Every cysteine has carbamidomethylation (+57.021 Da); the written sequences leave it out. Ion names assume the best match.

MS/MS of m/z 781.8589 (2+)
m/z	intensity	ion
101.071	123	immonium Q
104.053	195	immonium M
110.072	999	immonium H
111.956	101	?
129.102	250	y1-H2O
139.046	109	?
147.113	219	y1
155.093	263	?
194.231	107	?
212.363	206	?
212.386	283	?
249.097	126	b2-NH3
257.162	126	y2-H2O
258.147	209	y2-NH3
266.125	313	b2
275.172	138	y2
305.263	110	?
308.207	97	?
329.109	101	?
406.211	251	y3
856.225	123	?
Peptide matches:
1. HQVM[Oxidation]QDAM[Oxidation]AIMQK, 85%
Mass error: -1.2 ppm | Protein match: Uncharacterized protein (H16_A1984, Q0KA86) | Residues: 90-102 | Taxon: Cupriavidus necator | Residues whose order the peaks leave open: H1-Q2, V3-I10

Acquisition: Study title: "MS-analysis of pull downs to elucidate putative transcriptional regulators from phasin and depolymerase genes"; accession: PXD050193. Species: Cupriavidus necator H16. The sample: strain: Re2058/pCB113 (derived from H16); material: promoter pull-down eluate from crude protein extract; medium: mineral salts medium with canola oil and urea; treatment: promoter DNA pull-down. Cleaved with trypsin. Analysis was carried out on Q Exactive HF. Note that fragments of known charge are reported as if singly charged.